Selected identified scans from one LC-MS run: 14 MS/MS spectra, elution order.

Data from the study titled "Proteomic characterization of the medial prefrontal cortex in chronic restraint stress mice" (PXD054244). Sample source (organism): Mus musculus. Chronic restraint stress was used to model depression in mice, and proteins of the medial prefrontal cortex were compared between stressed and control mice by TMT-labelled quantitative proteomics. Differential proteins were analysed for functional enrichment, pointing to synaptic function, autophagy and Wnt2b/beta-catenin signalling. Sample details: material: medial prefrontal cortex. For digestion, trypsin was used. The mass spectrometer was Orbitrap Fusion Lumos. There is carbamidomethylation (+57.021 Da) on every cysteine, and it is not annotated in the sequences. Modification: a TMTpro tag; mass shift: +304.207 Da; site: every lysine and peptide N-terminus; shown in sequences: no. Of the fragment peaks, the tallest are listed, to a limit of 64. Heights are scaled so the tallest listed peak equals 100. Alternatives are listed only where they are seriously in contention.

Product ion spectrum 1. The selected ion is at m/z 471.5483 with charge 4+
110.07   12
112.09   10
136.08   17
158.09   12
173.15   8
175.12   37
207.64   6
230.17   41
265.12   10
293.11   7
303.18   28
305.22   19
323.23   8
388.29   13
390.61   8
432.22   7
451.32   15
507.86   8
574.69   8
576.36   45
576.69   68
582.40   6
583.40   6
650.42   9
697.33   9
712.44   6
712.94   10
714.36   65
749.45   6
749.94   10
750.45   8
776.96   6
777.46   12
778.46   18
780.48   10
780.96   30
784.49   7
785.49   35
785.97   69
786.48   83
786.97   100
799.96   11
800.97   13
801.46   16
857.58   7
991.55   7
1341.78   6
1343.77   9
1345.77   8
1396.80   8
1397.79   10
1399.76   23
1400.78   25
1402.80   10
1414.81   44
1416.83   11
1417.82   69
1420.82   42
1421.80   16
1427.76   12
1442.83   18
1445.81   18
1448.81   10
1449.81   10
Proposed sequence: KKPGQEGAR
Confidence: 90%
Could also be: none close
Modifications: only the fixed ones; Matched intensity: 15%; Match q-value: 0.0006; From protein: Small ribosomal subunit protein uS9m (Mrps9, Q9D7N3); Position in protein: 374-382
Peaks accounted for: 714.36: y7, 175.12: y1, 303.18: y3, 305.22: tag ion, 158.09: y1-NH3, 112.09: R-NH3 immonium, 697.33: y7-NH3, 390.61: b2^3, 432.22: y4

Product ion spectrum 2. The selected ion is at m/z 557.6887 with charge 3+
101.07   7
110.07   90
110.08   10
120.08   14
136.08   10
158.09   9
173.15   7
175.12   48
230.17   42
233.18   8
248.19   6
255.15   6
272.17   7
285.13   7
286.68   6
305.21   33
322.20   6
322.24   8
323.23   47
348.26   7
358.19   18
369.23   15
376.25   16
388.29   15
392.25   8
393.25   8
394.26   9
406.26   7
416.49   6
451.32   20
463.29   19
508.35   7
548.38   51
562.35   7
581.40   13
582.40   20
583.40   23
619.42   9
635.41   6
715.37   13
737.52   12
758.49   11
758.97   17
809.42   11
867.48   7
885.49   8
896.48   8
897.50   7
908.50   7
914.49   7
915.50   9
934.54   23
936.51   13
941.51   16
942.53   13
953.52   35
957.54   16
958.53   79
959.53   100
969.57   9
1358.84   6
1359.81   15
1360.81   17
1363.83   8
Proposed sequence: KPSMAPK
Confidence: 90%
Could also be: none close
Modifications: only the fixed ones; Matched intensity: 14%; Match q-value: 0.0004; From protein: NADH dehydrogenase [ubiquinone] 1 alpha subcomplex assembly factor 4 (Ndufaf4, Q9D1H6); Position in protein: 26-32
Peaks accounted for: 548.38: y2, 305.21: tag ion, 934.54: y6, 451.32: y1, 737.52: b1, 619.42: y3, 562.35: b5^2

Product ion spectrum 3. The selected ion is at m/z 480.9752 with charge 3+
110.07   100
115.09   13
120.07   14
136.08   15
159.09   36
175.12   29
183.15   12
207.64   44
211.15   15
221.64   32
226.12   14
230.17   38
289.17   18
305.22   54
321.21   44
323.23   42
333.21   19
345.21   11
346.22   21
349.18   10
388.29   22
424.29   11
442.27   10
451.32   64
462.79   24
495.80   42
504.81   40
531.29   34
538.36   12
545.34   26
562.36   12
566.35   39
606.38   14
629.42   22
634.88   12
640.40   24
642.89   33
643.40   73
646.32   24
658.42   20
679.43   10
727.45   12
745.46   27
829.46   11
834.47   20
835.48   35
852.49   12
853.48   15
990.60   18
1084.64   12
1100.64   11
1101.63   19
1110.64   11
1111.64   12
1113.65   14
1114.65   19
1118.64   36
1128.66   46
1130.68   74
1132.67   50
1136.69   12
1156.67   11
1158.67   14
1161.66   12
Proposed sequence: RTLSIDK
Confidence: 95%
Could also be: none close
Modifications: only the fixed ones; Matched intensity: 19%; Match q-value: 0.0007
Peaks accounted for: 451.32: y1, 305.22: tag ion, 495.80: b6^2, 566.35: y2, 745.46: b4-NH3, 545.34: b2-NH3, 658.42: b3-NH3, 990.60: b6, 562.36: b2, 679.43: y3

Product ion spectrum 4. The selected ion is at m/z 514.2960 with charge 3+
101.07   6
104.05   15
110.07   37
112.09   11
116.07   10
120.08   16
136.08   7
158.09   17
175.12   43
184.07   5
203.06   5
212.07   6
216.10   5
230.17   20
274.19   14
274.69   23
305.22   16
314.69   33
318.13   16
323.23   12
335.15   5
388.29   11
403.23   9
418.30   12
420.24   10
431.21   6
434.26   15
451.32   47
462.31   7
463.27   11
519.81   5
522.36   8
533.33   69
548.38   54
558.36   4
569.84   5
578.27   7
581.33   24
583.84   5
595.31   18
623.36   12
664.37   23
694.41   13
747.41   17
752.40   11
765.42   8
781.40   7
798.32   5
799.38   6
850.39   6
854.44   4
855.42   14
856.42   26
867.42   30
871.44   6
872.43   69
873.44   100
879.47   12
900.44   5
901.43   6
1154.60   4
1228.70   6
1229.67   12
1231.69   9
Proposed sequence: LDMTNNPK
Confidence: 99%
Could also be: none close
Modifications: only the fixed ones; Matched intensity: 28%; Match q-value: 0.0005; From protein: Reticulon-3 (Rtn3, Q9ES97); Position in protein: 550-557
Peaks accounted for: 533.33: b2, 548.38: y2, 451.32: y1, 664.37: b3, 274.69: y2^2, 747.41: b4-H2O, 305.22: tag ion, 104.05: M immonium, 879.47: b5, 418.30: b1, 765.42: b4

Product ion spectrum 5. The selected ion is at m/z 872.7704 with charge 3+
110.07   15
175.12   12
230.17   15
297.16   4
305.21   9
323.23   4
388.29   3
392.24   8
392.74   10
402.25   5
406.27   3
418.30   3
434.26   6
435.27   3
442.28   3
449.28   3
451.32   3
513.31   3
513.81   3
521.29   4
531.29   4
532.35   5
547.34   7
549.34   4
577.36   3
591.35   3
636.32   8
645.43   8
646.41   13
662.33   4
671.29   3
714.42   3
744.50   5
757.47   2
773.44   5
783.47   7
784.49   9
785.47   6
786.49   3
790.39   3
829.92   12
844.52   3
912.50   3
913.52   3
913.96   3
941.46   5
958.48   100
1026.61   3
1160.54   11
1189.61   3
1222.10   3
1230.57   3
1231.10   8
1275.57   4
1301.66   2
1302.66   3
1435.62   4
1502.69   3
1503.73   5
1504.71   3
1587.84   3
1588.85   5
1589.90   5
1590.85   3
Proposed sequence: TDDKICDSDPAQMENIR
Confidence: 99%
Could also be: none close
Modifications: only the fixed ones; Matched intensity: 46%; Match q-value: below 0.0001; From protein: Adhesion G protein-coupled receptor L3 (Adgrl3, Q80TS3); Position in protein: 129-145
Peaks accounted for: 958.48: y8, 175.12: y1, 829.92: b9^2, 1160.54: y10, 305.21: tag ion, 636.32: b3, 941.46: y8-NH3, 402.25: y3, 531.29: y4, 521.29: b2, 297.16: internal PAQ, 662.33: y5, 1275.57: y11, 790.39: y6, 591.35: b5^2, 406.27: b1, 913.96: b11^2

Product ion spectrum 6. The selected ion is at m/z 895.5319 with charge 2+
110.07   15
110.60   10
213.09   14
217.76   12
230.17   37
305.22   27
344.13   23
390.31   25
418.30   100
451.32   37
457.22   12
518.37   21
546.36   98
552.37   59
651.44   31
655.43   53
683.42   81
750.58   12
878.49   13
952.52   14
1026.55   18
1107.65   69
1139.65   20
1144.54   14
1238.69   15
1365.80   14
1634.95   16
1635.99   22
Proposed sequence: LQHPDMLVTK
Confidence: 99%
Could also be: none close
Modifications: only the fixed ones; Matched intensity: 79%; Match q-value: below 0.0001; From protein: Band 4.1-like protein 1 (Epb41l1, Q9Z2H5); Position in protein: 849-858
Peaks accounted for: 418.30: b1, 546.36: b2, 683.42: b3, 1107.65: y7, 552.37: y2, 655.43: a3, 451.32: y1, 651.44: y3, 305.22: tag ion, 390.31: a1, 344.13: internal PDM, 518.37: a2, 1026.55: b6, 110.07: H immonium, 1238.69: b8, 213.09: internal PD, 457.22: internal PDML

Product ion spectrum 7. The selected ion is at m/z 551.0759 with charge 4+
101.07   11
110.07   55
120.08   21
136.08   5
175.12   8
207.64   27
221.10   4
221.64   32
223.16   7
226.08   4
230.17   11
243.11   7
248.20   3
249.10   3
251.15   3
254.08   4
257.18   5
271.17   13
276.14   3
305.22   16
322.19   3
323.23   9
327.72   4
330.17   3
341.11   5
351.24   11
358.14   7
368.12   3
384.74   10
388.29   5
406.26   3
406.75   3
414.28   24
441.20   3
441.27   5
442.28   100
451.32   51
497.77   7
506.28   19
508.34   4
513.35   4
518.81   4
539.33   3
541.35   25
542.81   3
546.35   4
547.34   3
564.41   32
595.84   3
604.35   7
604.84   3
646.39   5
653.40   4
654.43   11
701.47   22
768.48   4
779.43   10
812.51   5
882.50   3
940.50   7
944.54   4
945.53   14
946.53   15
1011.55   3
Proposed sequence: HVLNQDLTFQHIK
Confidence: 99%
Could also be: none close
Modifications: only the fixed ones; Matched intensity: 73%; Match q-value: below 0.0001; From protein: Lysophospholipase-like protein 1 (Lyplal1, Q3UFF7); Position in protein: 44-56
Peaks accounted for: 442.28: b1, 110.07: H immonium, 451.32: y1, 564.41: y2, 221.64: b1^2, 541.35: b2, 414.28: a1, 701.47: y3, 120.08: F immonium, 506.28: b6^2, 305.22: tag ion, 271.17: b2^2, 351.24: y3^2, 101.07: Q immonium, 654.43: b3, 384.74: b4^2, 497.77: b6-NH3^2, 358.14: internal NQD, 223.16: internal HI-CO, 604.35: b8-H2O^2, 243.11: internal NQ, 812.51: y4-NH3, 768.48: b4, 513.35: a2, 327.72: b3^2, 251.15: internal HI, 604.84: b8-NH3^2, 539.33: y6^2, 276.14: internal FQ, 1011.55: b6, 406.75: y4-NH3^2

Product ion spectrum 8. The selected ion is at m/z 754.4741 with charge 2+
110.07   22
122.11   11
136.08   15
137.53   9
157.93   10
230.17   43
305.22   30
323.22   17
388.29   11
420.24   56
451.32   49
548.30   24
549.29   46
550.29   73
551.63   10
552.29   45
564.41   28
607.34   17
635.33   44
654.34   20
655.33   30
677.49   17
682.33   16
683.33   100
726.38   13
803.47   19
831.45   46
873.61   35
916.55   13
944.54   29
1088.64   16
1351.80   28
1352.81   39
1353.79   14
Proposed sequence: DQSPVILK
Confidence: 99%
Could also be: none close
Modifications: only the fixed ones; Matched intensity: 39%; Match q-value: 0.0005; From protein: Erythrocyte membrane protein band 4.1 like 1 (Epb41l1, E9PV14); Position in protein: 1008-1015
Peaks accounted for: 420.24: b1, 451.32: y1, 831.45: b5, 635.33: b3, 873.61: y5, 305.22: tag ion, 944.54: b6, 564.41: y2, 548.30: b2, 677.49: y3, 607.34: a3, 916.55: a6

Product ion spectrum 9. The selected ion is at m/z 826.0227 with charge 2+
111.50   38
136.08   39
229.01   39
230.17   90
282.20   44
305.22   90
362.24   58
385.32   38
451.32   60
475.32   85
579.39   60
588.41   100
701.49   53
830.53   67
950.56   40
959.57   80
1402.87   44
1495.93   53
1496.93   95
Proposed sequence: GLLLEELQK
Confidence: 99%
Could also be: none close
Modifications: only the fixed ones; Matched intensity: 59%; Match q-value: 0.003; From protein: tRNA (cytosine(72)-C(5))-methyltransferase NSUN6 (Nsun6, Q7TS68); Position in protein: 69-77
Peaks accounted for: 588.41: b3, 305.22: tag ion, 475.32: b2, 959.57: b6, 830.53: b5, 451.32: y1, 579.39: y2, 362.24: b1, 701.49: b4, 950.56: y5

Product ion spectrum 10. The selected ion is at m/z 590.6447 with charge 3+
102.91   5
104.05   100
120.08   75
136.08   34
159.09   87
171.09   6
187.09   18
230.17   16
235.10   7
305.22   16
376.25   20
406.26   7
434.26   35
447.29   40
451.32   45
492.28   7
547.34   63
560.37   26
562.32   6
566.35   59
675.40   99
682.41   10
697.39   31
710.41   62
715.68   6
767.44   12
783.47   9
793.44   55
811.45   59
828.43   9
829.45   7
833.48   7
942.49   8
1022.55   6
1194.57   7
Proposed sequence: ELYTMMMDK
Confidence: 99%
Could also be: none close
Modifications: only the fixed ones; Matched intensity: 56%; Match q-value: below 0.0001; From protein: Ubiquitin carboxyl-terminal hydrolase 8 (Usp8, Q80U87); Position in protein: 187-195
Peaks accounted for: 104.05: M immonium, 547.34: b2, 710.41: b3, 811.45: b4, 566.35: y2, 793.44: b4-H2O, 451.32: y1, 434.26: b1, 136.08: Y immonium, 697.39: y3, 305.22: tag ion, 682.41: a3, 828.43: y4, 942.49: b5, 406.26: a1

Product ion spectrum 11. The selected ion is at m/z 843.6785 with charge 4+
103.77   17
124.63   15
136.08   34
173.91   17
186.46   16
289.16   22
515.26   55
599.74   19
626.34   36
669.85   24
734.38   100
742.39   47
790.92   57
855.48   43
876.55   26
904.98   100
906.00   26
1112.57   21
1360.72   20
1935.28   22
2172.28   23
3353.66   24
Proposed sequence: RTPFTASGESEILDLEGDMYLGGLPENR
Confidence: 90%
Could also be: none close
Modifications: only the fixed ones; Matched intensity: 68%; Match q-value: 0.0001
Peaks accounted for: 734.38: b11^2, 904.98: b14^2, 790.92: b12^2, 515.26: y4, 742.39: y7, 855.48: y8, 626.34: b9^2, 136.08: Y immonium, 669.85: b10^2, 289.16: y2

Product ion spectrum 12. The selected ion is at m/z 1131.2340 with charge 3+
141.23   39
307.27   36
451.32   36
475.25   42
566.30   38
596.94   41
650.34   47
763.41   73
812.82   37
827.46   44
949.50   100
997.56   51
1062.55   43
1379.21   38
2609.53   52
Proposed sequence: TDEIGELCVCAVATGTSYYGLSGMTK
Confidence: 90%
Could also be: none close
Modifications: only the fixed ones; Matched intensity: 55%; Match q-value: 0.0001; From protein: Disco interacting protein 2 homolog C (Dip2c, E9PWR4); Position in protein: 728-753
Peaks accounted for: 949.50: b6, 763.41: b4, 997.56: y7, 650.34: b3, 827.46: y5, 1062.55: b7, 451.32: y1

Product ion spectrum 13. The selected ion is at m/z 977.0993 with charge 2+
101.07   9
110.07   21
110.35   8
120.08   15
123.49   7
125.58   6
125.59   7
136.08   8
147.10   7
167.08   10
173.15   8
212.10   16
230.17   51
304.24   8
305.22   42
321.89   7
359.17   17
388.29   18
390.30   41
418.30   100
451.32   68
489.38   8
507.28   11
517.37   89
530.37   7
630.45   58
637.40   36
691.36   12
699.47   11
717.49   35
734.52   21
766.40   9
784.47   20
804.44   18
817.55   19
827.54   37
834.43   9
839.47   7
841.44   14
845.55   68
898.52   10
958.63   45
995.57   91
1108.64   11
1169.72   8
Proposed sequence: LVLSQLPNFWK
Confidence: 99%
Could also be: none close
Modifications: only the fixed ones; Matched intensity: 74%; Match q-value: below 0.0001; From protein: Exocyst complex component 2 (Exoc2, Q9D4H1); Position in protein: 458-468
Peaks accounted for: 418.30: b1, 995.57: y5, 517.37: b2, 845.55: b5, 451.32: y1, 630.45: b3, 958.63: b6, 305.22: tag ion, 390.30: a1, 827.54: b5-H2O, 637.40: y2, 717.49: b4, 784.47: y3, 817.55: a5, 359.17: internal PNF, 212.10: internal PN, 120.08: F immonium, 1108.64: y6, 699.47: b4-H2O, 101.07: Q immonium, 1169.72: b8

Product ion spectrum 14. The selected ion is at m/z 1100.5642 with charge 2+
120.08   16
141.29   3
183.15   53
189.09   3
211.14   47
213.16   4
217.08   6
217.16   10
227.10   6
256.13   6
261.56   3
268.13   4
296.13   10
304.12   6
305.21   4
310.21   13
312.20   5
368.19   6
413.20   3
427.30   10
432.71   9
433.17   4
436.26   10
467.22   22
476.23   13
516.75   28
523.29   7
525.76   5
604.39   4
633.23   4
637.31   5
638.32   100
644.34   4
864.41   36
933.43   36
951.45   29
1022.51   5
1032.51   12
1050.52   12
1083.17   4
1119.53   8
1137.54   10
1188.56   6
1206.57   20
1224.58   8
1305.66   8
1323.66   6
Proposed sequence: MSDPESVSSVFSDTPIVV
Confidence: 99%
Could also be: none close
Modifications: only the fixed ones; Matched intensity: 76%; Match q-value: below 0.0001; From protein: Amphoterin-induced protein 1 (Amigo1, Q80ZD8); Position in protein: 475-492
Peaks accounted for: 638.32: b3, 183.15: internal PI-CO, 211.14: internal PI, 933.43: b6-H2O, 864.41: b5, 951.45: b6, 1206.57: b9-H2O, 120.08: F immonium, 310.21: internal PIV, 1050.52: b7, 1032.51: b7-H2O, 427.30: y4, 436.26: b1, 217.16: y2, 1137.54: b8, 1224.58: b9, 1119.53: b8-H2O, 523.29: b2, 1323.66: b10, 227.10: internal PE, 217.08: internal ES, 304.12: internal SDT, 312.20: internal TPI, 305.21: tag ion, 213.16: internal IV, 413.20: internal PESV, 189.09: internal ES-CO